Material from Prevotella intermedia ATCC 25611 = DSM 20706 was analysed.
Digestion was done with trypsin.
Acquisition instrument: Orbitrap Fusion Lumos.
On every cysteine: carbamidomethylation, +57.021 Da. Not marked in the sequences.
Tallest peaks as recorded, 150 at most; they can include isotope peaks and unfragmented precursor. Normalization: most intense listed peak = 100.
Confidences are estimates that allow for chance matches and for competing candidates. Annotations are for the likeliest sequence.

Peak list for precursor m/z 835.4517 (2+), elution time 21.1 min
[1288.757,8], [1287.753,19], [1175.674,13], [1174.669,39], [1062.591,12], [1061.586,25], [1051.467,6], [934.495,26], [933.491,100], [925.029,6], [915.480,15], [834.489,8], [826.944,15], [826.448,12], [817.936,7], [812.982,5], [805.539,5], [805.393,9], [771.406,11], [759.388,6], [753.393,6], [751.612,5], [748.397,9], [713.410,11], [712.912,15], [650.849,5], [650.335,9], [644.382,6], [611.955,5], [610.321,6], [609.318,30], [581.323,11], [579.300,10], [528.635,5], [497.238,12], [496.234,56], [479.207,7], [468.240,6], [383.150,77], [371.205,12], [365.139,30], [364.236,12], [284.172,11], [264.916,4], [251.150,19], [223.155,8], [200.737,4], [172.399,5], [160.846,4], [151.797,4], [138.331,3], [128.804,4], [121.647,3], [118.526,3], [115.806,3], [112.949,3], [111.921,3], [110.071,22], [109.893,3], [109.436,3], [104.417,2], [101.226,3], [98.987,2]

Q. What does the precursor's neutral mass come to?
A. Neutral mass: 1668.889 Da; formula: (m/z − 1.00728) × 2.

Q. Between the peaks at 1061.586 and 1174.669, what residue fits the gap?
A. A gap of 113.083 fits leucine or isoleucine (L/I), residue mass 113.084.

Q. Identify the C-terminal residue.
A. Lysine (K)

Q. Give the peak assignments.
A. y2 = 284.172, y3 = 371.205, y5 = 579.300, y6 = 650.335, y9 = 933.491, y10 = 1061.586, y11 = 1174.669, y12 = 1287.753, y12^2 = 644.382, y13^2 = 712.912, b3 = 383.150, b4 = 496.234, b5 = 609.318, y9-H2O = 915.480, b3-H2O = 365.139, b4-NH3 = 479.207, b14-H2O^2 = 753.393, a4 = 468.240, a5 = 581.323, precursor-H2O^2 = 826.448, precursor-NH3^2 = 826.944, int. HL-CO = 223.155, int. HL = 251.150, int. HLL = 364.236, imm(H) = 110.071, b4 iso1 = 497.238, b5 iso1 = 610.321, y13^2 iso1 = 713.410, y9 iso1 = 934.495, y10 iso1 = 1062.591, y11 iso1 = 1175.674, y12 iso1 = 1288.757

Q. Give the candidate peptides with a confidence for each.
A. NMHLLKPVSAHASHK (very high, 99%)

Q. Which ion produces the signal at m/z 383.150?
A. The peak at m/z 383.150 is assigned to b3, which represents the first 3 residues (NMH), charge 1+.